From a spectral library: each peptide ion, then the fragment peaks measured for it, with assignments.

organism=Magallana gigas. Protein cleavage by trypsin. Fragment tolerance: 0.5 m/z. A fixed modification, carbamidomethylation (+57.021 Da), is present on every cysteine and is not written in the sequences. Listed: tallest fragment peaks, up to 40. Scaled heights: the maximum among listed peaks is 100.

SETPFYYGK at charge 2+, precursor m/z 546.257
189.15; 2 / 217.10; 6 b2
318.21; 5 b3 / 399.34; 1
429.41; 6 / 438.39; 5 y7++
476.28; 2 / 489.53; 2
502.43; 2 / 511.24; 2
516.39; 2 / 519.57; 4
525.08; 1 / 525.90; 4
527.38; 3 / 528.42; 7
529.34; 3 / 530.44; 3
533.79; 4 / 537.34; 100 precursor-H2O++
538.31; 2 / 636.36; 2
646.09; 2 / 649.83; 6
652.48; 2 / 653.62; 2
677.51; 1 / 686.64; 2
696.33; 1 / 696.98; 2
702.24; 1 / 711.49; 1
725.09; 3 / 760.86; 1
764.45; 1 / 774.41; 16 y6
775.41; 5 y6 M+1 / 864.45; 2
875.46; 14 y7 / 876.45; 5 y7 M+1
Conf.: 99%

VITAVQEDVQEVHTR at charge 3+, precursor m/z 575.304
185.18; 3 a2 / 213.16; 4 b2
314.27; 2 / 315.26; 3
434.90; 1 / 466.14; 2
484.45; 2 / 493.34; 3
498.75; 4 / 504.72; 6 y13+++
519.58; 3 / 531.42; 2
536.28; 4 / 537.17; 9
540.19; 2 / 541.22; 7
542.54; 2 / 548.77; 2
557.18; 5 / 563.50; 9
566.02; 2 / 569.33; 2
612.19; 2 / 621.00; 7 y10++
639.46; 2 / 641.24; 2
670.57; 7 y11++ / 686.31; 3
687.50; 2 / 697.05; 9 y12-H2O++
697.89; 2 / 703.48; 1
706.13; 6 y12++ / 707.18; 2
747.59; 2 / 756.60; 100 y13++
757.38; 6 / 798.65; 1
874.39; 2 / 1021.43; 2
Conf.: 99%